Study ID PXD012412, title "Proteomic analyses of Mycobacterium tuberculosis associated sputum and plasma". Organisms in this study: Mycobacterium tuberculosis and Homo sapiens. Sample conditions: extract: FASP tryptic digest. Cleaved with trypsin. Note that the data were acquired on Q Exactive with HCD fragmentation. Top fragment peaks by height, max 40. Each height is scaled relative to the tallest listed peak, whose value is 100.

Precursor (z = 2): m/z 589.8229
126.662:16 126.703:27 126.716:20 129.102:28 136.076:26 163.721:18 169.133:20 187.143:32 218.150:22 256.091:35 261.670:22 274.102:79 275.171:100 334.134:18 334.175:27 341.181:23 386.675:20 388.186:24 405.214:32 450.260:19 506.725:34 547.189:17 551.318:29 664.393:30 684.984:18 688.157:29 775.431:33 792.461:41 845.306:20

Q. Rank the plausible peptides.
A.
* GDTIQLYLGAK, probability 99%

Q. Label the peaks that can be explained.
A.
129.10 → y1-18
136.08 → imm Y
218.15 → y2
256.09 → b3-18
274.10 → b3
275.17 → y3
334.18 → internal-YLG
405.21 → internal-QLY
551.32 → y5
775.43 → y7-17
792.46 → y7